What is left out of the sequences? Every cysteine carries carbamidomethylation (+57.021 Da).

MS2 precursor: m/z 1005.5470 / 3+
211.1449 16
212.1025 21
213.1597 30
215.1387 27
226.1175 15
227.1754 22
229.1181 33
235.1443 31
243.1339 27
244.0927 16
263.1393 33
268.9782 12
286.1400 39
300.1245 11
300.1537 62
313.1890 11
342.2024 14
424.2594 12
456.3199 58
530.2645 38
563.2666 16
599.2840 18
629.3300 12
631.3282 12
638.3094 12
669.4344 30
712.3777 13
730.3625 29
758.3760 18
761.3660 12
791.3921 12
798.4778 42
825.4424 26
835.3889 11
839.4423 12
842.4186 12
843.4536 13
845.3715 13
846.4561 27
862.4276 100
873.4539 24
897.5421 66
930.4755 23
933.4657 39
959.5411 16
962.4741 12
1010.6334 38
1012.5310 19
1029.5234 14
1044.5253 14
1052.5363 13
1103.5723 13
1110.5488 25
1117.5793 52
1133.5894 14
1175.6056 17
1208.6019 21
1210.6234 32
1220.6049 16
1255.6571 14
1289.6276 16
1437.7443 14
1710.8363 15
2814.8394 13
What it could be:
* VAEVMVTLWETFVAEDALLVEVNPLVK [0.90]
Modifications: none | Theoretical neutral mass: 3013.6086 Da | Error: +3.5 ppm | Matched intensity: 29% | Bond coverage: 10 of 26 | Observed mass: 3013.619 Da
Peak labels: 456.3199: y4 | 669.4344: y6 | 798.4778: y7 | 897.5421: y8 | 1010.6334: y9 | 300.1537: b3 | 530.2645: b5 | 629.3300: b6 | 843.4536: b8 | 1029.5234: b9 | 712.3777: b7-18 | 825.4424: b8-18 | 342.2024: int LVE | 424.2594: int VNPL

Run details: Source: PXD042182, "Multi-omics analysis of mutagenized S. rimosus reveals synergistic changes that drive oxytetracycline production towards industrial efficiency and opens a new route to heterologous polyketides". The sample was obtained from Streptomyces rimosus subsp. rimosus. Conditions of this sample: material: cells. Proteolysis: trypsin. Instrument of acquisition: Q Exactive HF. Note that fragments of known charge are reported as if singly charged.